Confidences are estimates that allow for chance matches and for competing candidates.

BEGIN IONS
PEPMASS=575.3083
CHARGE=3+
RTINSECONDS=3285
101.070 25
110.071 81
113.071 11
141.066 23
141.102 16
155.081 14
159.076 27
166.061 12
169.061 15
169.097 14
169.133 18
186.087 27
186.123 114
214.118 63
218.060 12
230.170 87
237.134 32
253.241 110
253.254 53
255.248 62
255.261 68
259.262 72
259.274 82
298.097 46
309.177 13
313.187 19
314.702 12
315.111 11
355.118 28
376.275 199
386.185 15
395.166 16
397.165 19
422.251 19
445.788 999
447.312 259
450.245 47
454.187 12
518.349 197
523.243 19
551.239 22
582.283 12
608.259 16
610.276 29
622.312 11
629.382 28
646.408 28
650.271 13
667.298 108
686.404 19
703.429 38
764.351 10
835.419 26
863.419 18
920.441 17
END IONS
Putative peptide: NVVHC(cam)GPVGTGQAAK(tmt) [99%]
Chemical formula: C70[13C]4H123N22[15N]O22S; Monoisotopic mass: 1722.9038 Da; Precursor mass error: -0.4 ppm; Share of listed intensity explained: 45%; Bond coverage: 13 of 14; Order not shown by the fragments: N1-V2
Fragment assignments: 376.275 [y1], 447.312 [y2], 518.349 [y3], 646.408 [y4], 703.429 [y5], 214.118 [b2], 313.187 [b3], 450.245 [b4], 610.276 [b5], 667.298 [b6], 764.351 [b7], 863.419 [b8], 920.441 [b9], 629.382 [y4-NH3], 686.404 [y5-NH3], 422.251 [y7-H2O^2+], 650.271 [b6-NH3], 186.123 [a2], 582.283 [a5], 835.419 [a8], 315.111 [internal-C(cam)GP], 355.118 [internal-HC(cam)G], 397.165 [internal-VHC(cam)], 454.187 [internal-VHC(cam)G], 101.070 [Q immonium], 110.071 [H immonium], 230.170 [intact tag]

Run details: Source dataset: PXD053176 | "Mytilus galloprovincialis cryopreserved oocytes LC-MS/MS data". Sample: Mytilus galloprovincialis. The sample: material: oocytes; multiplexed conditions: seawater control, DMSO 1.5 M, ethylene glycol 1.5 M, each cryoprotectant with flash freezing or monitored slow freezing; fraction: 3. The proteins were cleaved with trypsin. MS/MS acquired on LTQ Orbitrap Elite.